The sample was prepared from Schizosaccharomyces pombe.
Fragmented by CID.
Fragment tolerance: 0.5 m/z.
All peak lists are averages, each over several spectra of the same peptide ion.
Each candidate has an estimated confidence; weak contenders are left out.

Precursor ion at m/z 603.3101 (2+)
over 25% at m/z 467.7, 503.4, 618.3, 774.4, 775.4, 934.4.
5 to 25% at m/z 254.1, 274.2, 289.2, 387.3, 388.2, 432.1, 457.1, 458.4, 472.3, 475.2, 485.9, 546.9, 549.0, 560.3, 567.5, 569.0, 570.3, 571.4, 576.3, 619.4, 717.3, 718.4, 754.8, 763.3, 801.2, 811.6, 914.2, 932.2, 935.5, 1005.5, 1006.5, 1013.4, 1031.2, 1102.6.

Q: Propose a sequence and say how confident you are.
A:
#1 LSAC[Carbamidomethyl]GVC[Carbamidomethyl]ALVR: 99%

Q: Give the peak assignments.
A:
  254.1 b3-H2O
  274.2 y2
  387.3 y3
  432.1 b4
  458.4 y4
  467.7 y8++
  503.4 y9++
  546.9 y10++
  560.3 a6
  570.3 b6-H2O
  571.4 b6-H2O 13C
  618.3 y5
  619.4 y5 13C
  717.3 y6
  718.4 y6 13C
  774.4 y7
  775.4 y7 13C
  801.2 b8-H2O
  914.2 b9-H2O
  932.2 b9
  934.4 y8
  935.5 y8 13C
  1005.5 y9
  1006.5 y9 13C
  1013.4 b10-H2O